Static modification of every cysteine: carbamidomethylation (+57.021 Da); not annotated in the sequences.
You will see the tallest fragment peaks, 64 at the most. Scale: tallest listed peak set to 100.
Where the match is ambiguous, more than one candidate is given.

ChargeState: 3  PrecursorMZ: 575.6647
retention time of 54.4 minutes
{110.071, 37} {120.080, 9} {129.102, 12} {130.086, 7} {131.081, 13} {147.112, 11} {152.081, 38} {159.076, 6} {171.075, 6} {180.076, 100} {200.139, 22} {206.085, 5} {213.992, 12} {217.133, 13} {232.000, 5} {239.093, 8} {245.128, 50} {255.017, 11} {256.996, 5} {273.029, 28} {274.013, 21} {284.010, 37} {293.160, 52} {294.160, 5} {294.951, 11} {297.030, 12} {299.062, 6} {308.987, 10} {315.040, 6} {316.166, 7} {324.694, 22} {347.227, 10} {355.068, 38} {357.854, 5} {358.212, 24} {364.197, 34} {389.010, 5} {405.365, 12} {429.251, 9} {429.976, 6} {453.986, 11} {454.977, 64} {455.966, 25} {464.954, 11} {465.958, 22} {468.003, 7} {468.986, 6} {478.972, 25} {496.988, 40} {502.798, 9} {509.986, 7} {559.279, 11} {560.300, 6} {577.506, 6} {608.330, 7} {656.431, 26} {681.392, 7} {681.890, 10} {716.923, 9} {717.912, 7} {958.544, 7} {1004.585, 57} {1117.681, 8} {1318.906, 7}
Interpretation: [Acetyl]-HLAPFLPNHPVISLK
Match probability: 0.99
Formula: C83H129N21O19; Mass error: -2.9 ppm; Bond coverage: 8 of 14; Source protein: Glycine dehydrogenase (decarboxylating), mitochondrial (GLDC, P23378); Position in protein: 775-789; Species: Homo sapiens; Measured neutral mass: 1723.972 Da; Stretches of unproven order: P4-F5, P7-H9, P10-I12, S13-L14
Fragment matches: 180.076 -> b1, 1004.585 -> y9, 293.160 -> b2, 152.081 -> a1, 110.071 -> imm(H), 364.197 -> b3, 656.431 -> y6, 358.212 -> int(PFL), 129.102 -> y1-18, 147.112 -> y1, 347.227 -> y3, 681.890 -> y12(2+) iso1, 716.923 -> y13(2+), 502.798 -> y9(2+), 429.251 -> int(LAPF), 120.080 -> imm(F), 1117.681 -> y10, 316.166 -> int(APF), 681.392 -> y12(2+), 130.086 -> y1-17

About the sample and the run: The biological material was derived from Homo sapiens. Cleavage enzyme: trypsin. The spectra were recorded with HCD fragmentation.